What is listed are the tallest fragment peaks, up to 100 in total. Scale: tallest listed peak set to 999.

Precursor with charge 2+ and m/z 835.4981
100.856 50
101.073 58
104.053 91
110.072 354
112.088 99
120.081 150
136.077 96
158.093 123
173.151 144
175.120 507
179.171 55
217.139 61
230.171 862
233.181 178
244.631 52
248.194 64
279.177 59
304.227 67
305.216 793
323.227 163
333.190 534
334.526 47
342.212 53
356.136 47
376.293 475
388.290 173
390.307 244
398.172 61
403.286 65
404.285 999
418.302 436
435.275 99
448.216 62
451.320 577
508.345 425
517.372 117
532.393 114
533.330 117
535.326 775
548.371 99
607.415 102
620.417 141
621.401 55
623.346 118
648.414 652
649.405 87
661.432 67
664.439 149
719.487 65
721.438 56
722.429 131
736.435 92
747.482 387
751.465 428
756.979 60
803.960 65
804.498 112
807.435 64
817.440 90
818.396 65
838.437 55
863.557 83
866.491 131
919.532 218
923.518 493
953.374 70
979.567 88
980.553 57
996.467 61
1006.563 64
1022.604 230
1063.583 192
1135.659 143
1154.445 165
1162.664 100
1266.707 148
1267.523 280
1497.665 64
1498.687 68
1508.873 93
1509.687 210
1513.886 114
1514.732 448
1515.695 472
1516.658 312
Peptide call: [+304.2071]-VMLVGDSGVGK[+304.2071] - confident
Calculated mass: 1668.9730 Da | Protein's organism: Mus musculus | Measured neutral mass: 1668.982 Da | Order not shown by the fragments: none
Labelled peaks: 104.053 -> imm. M; 305.216 -> tag ion; 376.293 -> a1; 404.285 -> b1; 451.320 -> y1; 508.345 -> y2; 535.326 -> b2; 607.415 -> y3; 620.417 -> a3; 648.414 -> b3; 664.439 -> y4; 719.487 -> a4; 747.482 -> b4; 751.465 -> y5; 804.498 -> b5; 866.491 -> y6; 919.532 -> b6; 923.518 -> y7; 1006.563 -> b7; 1022.604 -> y8; 1063.583 -> b8; 1135.659 -> y9; 1162.664 -> b9; 1266.707 -> y10

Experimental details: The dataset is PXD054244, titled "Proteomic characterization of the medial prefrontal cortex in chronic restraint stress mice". organism=Mus musculus. Sample details: material: medial prefrontal cortex. Protease for the digest: trypsin. The mass spectrometer used for acquisition was Orbitrap Fusion Lumos.